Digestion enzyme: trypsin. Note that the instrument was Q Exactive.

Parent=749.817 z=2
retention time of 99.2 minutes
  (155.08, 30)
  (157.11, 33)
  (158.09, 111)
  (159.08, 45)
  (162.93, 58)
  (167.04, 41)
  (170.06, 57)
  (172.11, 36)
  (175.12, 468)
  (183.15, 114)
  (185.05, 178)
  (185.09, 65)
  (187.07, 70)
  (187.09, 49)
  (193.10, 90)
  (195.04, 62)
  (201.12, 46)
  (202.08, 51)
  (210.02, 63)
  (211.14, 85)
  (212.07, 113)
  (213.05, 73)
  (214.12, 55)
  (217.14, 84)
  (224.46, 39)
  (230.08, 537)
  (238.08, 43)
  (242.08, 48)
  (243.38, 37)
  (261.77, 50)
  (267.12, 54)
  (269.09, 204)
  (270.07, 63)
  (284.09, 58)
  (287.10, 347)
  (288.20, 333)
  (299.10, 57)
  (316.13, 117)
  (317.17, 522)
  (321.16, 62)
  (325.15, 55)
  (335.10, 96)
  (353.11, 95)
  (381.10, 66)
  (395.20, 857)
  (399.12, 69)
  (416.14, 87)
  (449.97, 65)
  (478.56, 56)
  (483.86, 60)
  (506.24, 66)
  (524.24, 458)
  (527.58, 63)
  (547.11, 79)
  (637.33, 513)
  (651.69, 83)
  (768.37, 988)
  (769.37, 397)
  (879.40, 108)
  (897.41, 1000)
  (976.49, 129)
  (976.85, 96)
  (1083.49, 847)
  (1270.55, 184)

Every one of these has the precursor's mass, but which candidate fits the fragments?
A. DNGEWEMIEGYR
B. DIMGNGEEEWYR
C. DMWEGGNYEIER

Selected: A, DNGEWEMIEGYR.

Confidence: confident, 99%
Interpreted peaks: 897.41 = y7, 768.37 = y6, 395.20 = y3, 1083.49 = y8, 230.08 = b2, 637.33 = y5, 175.12 = y1, 524.24 = y4, 287.10 = b3, 269.09 = b3-H2O, 316.13 = EW internal, 212.07 = b2-H2O, 158.09 = y1-NH3, 879.40 = y7-H2O, 416.14 = b4, 213.05 = b2-NH3, 187.07 = GE internal, 399.12 = b4-NH3, 506.24 = y4-H2O, 270.07 = b3-NH3, 321.16 = y2-NH3, 202.08 = a2, 157.11 = y1-H2O